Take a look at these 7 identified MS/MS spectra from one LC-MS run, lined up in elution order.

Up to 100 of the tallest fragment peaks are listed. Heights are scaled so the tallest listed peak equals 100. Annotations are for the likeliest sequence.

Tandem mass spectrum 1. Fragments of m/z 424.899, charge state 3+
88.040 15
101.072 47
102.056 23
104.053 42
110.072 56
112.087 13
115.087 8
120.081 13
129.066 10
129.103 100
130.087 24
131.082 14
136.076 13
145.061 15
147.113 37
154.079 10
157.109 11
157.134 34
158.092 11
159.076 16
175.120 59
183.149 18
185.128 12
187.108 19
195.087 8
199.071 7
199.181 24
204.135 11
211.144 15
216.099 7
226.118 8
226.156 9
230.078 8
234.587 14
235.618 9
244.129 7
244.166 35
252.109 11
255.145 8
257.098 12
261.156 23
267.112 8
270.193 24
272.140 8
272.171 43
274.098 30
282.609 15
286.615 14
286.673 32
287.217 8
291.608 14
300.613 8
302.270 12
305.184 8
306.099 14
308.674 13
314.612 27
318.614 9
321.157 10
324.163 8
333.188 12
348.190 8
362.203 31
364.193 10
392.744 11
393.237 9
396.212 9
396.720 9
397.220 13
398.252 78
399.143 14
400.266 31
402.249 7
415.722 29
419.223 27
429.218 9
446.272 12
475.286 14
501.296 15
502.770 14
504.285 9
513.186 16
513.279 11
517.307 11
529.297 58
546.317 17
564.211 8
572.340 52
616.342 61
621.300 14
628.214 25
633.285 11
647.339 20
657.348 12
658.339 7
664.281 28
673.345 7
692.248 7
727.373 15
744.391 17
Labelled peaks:
Imm-Q: 101.072
Imm-E: 102.056
Imm-M: 104.053
Imm-R-NH3: 112.087
y(1)-H2O: 157.109
y(1)-NH3: 158.092
y(1): 175.120
y(2)-NH3: 255.145
b(2): 270.193
y(2): 272.171
y(5)++: 308.674
y(6)-NH3++: 364.193
b(3): 398.252
y(3): 400.266
parent-NH3+++: 419.223
y(7)-H2O++: 429.218
a(4): 501.296
b(4): 529.297
y(5): 616.342
b(5): 657.348
y(6)-NH3: 727.373
b(6): 744.391
Best hit: RLQMQSEKPR (very strong)
Matched intensity: 33%
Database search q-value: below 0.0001
Further peaks fit a co-eluting peptide: HGGM(ox)NDAPLTNK (3+, m/z 424.20): y(1) 147.113, b(2) 195.087, b(3) 252.109, y(2) 261.156, y(3) 362.203, b(4) 399.143, y(4) 475.286, b(5) 513.186, y(5) 572.340, b(6) 628.214

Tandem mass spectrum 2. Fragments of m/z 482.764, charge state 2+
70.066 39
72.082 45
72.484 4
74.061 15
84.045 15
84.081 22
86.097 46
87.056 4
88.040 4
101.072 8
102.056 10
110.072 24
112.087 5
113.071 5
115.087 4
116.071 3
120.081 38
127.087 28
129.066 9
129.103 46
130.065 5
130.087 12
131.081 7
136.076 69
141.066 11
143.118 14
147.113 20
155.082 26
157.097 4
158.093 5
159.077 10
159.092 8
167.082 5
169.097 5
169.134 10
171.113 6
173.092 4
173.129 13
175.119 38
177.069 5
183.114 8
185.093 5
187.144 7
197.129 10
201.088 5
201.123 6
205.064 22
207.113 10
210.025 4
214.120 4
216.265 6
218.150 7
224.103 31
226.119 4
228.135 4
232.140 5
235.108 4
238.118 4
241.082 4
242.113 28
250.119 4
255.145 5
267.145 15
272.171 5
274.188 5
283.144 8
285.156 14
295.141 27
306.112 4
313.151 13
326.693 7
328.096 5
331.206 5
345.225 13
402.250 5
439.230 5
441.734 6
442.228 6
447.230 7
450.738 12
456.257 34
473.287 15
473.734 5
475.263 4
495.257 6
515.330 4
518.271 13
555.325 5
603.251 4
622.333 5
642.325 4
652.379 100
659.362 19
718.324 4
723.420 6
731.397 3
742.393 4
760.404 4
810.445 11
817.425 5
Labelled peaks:
Imm-P: 70.066
Imm-V: 72.082
Imm-R-NH3: 112.087
a(2): 127.087
b(2): 155.082
y(1)-NH3: 158.093
y(1): 175.119
a(3): 214.120
b(3)-H2O: 224.103
b(3): 242.113
y(2)-NH3: 255.145
y(2): 272.171
a(4): 285.156
b(4)-H2O: 295.141
b(4): 313.151
y(6)++: 326.693
y(4)-NH3: 439.230
y(4): 456.257
y(5): 555.325
y(6): 652.379
y(7): 723.420
y(8): 810.445
Best hit: GPSAPVPSPR (very strong)
Matched intensity: 38%
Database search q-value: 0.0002
Further peaks fit a co-eluting peptide: M(ox)GTWQAVR (2+, m/z 482.74): b(2) 205.064, y(2) 274.188, b(3) 306.112, y(3) 345.225, y(4) 473.287, y(5) 659.362

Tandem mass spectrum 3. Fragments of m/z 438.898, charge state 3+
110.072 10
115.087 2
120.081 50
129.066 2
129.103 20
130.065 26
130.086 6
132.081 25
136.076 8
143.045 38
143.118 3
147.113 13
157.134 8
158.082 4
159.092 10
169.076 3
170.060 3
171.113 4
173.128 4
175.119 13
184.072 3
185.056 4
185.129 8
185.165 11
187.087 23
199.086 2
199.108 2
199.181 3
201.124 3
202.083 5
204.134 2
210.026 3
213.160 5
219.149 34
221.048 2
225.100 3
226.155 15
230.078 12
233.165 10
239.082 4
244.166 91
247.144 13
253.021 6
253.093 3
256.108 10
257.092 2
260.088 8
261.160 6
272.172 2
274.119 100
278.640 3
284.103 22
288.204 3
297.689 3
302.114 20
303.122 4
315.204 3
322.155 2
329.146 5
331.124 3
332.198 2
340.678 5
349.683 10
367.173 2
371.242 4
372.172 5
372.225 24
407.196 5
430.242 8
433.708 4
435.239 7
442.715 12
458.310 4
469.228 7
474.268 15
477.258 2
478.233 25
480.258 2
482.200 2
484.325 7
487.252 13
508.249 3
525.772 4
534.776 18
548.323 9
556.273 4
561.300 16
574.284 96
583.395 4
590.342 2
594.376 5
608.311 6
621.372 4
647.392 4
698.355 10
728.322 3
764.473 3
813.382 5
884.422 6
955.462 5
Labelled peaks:
Imm-H: 110.072
Imm-F: 120.081
y(1): 175.119
a(2): 219.149
b(2): 247.144
int(FLA): 332.198
y(6)-H2O++: 340.678
y(6)++: 349.683
y(7)++: 407.196
y(8)-H2O++: 433.708
y(8)++: 442.715
y(9)-H2O++: 469.228
y(4): 474.268
y(9)++: 478.233
y(10)-H2O++: 525.772
y(10)++: 534.776
y(5): 561.300
y(11)++: 608.311
y(6): 698.355
y(7): 813.382
y(8): 884.422
y(9): 955.462
Best hit: VFLAADHSPTTR (very strong)
Matched intensity: 25%
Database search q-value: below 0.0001
Further peaks fit a co-eluting peptide: DWSDGAPK (2+, m/z 438.20): y(1) 147.113, y(2) 244.166, b(2) 302.114, y(3) 315.204, y(4) 372.225, y(5) 487.252, y(6) 574.284

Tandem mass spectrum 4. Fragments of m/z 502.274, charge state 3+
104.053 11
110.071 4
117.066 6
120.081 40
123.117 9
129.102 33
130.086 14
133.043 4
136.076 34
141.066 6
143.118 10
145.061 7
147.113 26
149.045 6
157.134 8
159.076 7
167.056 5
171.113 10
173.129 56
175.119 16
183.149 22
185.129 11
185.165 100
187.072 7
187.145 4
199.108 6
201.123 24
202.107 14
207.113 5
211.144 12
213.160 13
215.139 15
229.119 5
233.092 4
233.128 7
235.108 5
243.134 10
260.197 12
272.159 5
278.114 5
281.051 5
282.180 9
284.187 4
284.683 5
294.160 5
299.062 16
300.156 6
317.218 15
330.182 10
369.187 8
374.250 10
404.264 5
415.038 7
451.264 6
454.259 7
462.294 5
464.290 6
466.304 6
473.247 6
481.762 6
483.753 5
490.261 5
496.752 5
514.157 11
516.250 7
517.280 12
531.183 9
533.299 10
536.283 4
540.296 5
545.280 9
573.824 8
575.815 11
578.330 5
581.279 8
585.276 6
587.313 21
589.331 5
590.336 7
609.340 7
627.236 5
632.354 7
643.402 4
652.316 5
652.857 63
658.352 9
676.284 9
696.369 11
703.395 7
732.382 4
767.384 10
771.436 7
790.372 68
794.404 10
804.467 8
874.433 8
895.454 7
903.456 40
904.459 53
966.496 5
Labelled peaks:
a(2): 117.066
y(1)-H2O: 129.102
y(1)-NH3: 130.086
Imm-Y: 136.076
b(2): 145.061
y(1): 147.113
y(3): 404.264
y(12)+++: 454.259
y(8)++: 483.753
y(4): 533.299
y(9)++: 540.296
y(10)++: 575.815
y(11)++: 632.354
y(5): 696.369
y(7): 895.454
y(8): 966.496
Best hit: GSPLALAQAYETRK (strong)
Matched intensity: 16%
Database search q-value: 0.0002

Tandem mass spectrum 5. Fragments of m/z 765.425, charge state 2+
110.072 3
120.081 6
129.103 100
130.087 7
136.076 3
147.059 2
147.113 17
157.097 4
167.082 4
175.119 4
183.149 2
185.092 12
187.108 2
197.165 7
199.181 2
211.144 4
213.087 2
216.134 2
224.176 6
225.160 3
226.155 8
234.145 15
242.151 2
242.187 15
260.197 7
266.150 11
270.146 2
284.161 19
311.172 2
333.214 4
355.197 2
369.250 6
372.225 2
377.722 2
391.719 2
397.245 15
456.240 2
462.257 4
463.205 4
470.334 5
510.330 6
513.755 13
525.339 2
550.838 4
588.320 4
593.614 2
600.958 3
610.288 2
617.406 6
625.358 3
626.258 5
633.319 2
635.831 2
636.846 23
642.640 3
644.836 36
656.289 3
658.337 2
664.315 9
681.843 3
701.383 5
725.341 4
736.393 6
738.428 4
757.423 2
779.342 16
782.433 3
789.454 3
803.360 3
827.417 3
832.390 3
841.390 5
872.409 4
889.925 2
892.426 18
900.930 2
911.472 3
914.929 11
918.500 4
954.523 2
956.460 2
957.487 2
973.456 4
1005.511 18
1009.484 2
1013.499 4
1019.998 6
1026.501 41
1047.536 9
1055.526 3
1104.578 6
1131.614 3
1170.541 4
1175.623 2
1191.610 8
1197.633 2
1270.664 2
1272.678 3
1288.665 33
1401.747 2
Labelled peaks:
y(1)-H2O: 129.103
y(1)-NH3: 130.087
y(1): 147.113
y(2)-H2O: 216.134
b(2)-H2O: 224.176
b(2)-NH3: 225.160
y(2): 234.145
b(2): 242.187
int(PSV-H2O): 266.150
int(PSV): 284.161
y(3): 333.214
int(LPSV): 397.245
y(4): 462.257
int(PSVLI): 510.330
b(5): 525.339
int(PSVLID): 625.358
y(12)-H2O++: 635.831
y(12)++: 644.836
y(6): 664.315
y(13)++: 701.383
y(7): 779.342
y(8): 892.426
y(9): 1005.511
y(10): 1104.578
y(11): 1191.610
b(11): 1197.633
y(12)-H2O: 1270.664
y(12): 1288.665
y(13): 1401.747
Best hit: KLPSVLIDSDEVSK (very strong)
Matched intensity: 54%
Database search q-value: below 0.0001

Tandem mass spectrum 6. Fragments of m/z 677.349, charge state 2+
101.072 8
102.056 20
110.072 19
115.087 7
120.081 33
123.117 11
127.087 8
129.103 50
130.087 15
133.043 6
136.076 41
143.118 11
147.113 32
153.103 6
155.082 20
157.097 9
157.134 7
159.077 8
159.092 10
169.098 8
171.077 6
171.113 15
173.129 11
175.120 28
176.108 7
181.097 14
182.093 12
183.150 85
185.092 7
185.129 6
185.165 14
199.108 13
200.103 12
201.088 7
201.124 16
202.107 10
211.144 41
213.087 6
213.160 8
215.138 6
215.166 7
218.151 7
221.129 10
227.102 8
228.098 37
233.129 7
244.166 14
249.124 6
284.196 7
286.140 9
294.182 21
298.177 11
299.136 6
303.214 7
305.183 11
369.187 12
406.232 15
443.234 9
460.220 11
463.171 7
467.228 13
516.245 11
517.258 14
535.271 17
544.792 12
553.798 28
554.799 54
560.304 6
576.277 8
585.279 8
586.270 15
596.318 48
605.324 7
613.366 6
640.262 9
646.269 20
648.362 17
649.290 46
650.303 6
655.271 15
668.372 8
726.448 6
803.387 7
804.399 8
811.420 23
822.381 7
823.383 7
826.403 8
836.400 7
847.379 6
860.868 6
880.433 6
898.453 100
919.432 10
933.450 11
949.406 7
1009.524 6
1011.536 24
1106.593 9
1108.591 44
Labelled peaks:
Imm-E: 102.056
y(1)-H2O: 129.103
y(1)-NH3: 130.087
Imm-Y: 136.076
y(1): 147.113
y(2)-NH3: 201.124
y(2): 218.151
b(3)-H2O: 228.098
int(STP): 286.140
int(PIS): 298.177
y(3): 305.183
y(4): 406.232
y(5)-H2O: 517.258
y(5): 535.271
y(10)++: 554.799
y(11)-H2O++: 596.318
y(11)++: 605.324
y(6): 648.362
y(7): 811.420
y(8): 898.453
y(9): 1011.536
y(10): 1108.591
Best hit: GSTPISYIETSAK (very strong)
Matched intensity: 40%
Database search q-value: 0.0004

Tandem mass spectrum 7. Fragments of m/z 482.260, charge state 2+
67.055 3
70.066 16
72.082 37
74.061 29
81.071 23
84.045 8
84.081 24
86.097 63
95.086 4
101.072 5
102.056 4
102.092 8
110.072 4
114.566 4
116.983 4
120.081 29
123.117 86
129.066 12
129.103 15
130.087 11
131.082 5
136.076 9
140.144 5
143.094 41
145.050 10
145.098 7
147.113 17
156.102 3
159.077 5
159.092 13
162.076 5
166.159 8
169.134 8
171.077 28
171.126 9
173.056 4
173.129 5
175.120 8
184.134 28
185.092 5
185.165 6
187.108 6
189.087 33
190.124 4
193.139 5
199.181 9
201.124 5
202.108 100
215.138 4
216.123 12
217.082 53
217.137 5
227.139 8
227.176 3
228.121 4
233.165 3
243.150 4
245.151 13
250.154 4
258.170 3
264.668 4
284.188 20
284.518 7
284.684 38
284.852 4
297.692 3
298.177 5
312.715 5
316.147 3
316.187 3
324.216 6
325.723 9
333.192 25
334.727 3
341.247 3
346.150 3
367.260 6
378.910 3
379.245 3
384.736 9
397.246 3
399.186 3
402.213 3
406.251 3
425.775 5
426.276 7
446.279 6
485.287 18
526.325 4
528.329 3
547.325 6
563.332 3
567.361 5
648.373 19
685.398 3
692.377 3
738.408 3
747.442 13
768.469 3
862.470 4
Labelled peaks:
Imm-V: 72.082
a(1): 74.061
Imm-K-NH3: 84.081
Imm-L/I: 86.097
y(1)-H2O: 129.103
y(1)-NH3: 130.087
y(1): 147.113
Imm-W: 159.092
a(2): 189.087
b(2): 217.082
int(TTL-H2O): 298.177
int(TTL): 316.187
y(2): 333.192
b(4)-H2O: 399.186
y(3): 446.279
y(4): 547.325
y(5): 648.373
y(6): 747.442
y(7): 862.470
Best hit: TDVTTLWK (very strong)
Matched intensity: 32%
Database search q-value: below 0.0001

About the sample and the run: Organism(s): Ectocarpus siliculosus. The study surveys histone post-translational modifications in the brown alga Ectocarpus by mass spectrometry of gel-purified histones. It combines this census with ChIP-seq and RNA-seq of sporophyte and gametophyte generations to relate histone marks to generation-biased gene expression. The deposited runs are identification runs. The sample: strain: Ec32; material: histones from isolated nuclei; extract: acid-extracted histones, SDS-PAGE gel band, protease digest. The protease here was trypsin. Instrument: Q Exactive HF-X (fragmentation by HCD).